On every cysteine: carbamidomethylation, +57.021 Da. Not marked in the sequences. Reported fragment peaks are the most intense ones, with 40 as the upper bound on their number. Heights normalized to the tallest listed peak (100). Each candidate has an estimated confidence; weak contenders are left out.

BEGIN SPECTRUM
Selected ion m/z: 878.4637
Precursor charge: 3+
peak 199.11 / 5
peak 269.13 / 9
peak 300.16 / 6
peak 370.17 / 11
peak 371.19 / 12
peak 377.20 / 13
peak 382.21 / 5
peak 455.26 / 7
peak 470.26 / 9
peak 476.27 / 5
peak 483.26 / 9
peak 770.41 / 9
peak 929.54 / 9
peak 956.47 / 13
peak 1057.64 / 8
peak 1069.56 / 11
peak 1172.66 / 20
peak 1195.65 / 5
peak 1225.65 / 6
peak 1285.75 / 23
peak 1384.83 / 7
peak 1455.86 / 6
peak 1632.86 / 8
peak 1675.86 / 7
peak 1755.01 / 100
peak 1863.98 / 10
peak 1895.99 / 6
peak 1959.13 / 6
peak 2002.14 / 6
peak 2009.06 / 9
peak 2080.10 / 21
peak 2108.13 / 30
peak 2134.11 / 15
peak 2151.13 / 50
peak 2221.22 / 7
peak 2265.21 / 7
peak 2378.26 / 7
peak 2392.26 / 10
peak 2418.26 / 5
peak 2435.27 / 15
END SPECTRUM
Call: TPGNIAAIRPMK[+43.0058]DGVIADFFVTEK
Confidence: 85%
Competing matches: something unlisted (confidence 15%)
Mods: carbamylation on K12 | Calculated monoisotopic mass: 2632.3683 Da | Error: +0.4 ppm | Intensity explained: 47% | Neutral mass: 2632.369 Da | Stretches of unproven order: T1-P2, R9-D13, G14-V15, A17-D18, T22-K24
What each peak is: 199.11 (b2); 269.13 (int. PGN); 300.16 (int. IAD); 370.17 (b4); 377.20 (y3); 382.21 (int. PGNI); 455.26 (a5); 476.27 (y4); 483.26 (b5); 770.41 (y6); 956.47 (y8); 1069.56 (y9); 1225.65 (y11); 1863.98 (b18); 1895.99 (y16); 2009.06 (y17); 2080.10 (y18); 2134.11 (y19-NH3); 2151.13 (y19); 2378.26 (y21); 2418.26 (y22-NH3); 2435.27 (y22)

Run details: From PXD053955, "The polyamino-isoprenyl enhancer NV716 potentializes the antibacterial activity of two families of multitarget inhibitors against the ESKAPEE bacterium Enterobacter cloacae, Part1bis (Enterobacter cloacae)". Organism of origin: Enterobacter cloacae. Sample details: strain: ATCC 23355; material: cell lysate; extract: streptavidin enrichment of click-labelled proteins. Proteolytic enzyme: trypsin. The measurements were made on Q Exactive Plus. Note that fragments of known charge are reported as if singly charged.